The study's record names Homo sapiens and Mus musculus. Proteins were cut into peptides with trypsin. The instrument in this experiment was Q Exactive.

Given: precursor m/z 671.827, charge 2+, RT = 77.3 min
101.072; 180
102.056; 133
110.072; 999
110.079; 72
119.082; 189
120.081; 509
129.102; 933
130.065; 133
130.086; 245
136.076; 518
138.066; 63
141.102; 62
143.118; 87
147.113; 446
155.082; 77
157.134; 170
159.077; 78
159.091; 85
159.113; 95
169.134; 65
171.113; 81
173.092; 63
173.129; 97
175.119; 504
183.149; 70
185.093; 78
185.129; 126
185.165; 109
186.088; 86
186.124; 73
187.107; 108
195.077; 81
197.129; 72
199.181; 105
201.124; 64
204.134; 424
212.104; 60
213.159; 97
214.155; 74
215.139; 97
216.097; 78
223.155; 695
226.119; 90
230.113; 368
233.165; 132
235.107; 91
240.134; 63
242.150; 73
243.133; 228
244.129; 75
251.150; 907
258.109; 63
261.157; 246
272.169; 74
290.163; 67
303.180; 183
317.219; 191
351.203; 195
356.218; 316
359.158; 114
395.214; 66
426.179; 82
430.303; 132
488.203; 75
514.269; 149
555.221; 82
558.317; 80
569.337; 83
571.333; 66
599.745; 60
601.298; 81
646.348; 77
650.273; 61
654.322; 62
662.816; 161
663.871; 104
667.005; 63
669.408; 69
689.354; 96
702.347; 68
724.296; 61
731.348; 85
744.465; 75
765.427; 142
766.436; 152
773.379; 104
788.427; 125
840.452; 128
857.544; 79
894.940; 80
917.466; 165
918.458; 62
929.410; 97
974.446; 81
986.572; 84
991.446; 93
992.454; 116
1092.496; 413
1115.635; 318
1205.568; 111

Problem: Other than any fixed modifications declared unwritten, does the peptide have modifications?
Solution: No, nothing to report.

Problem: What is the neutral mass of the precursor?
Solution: 1341.639 Da [(m/z − 1.00728) × 2].

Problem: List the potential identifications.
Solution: {"HLTSMATSYFGK": "99%"}

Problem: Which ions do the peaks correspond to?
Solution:
* 110.072 = immonium H
* 120.081 = immonium F
* 129.102 = y1-H2O
* 130.086 = y1-NH3
* 136.076 = immonium Y
* 147.113 = y1
* 186.124 = y2-H2O
* 187.107 = y2-NH3
* 204.134 = y2
* 223.155 = a2
* 251.150 = b2
* 351.203 = y3
* 514.269 = y4
* 601.298 = y5
* 662.816 = prec-H2O²⁺
* 702.347 = y6
* 773.379 = y7
* 974.446 = b9-H2O
* 991.446 = y9
* 992.454 = b9
* 1092.496 = y10
* 1205.568 = y11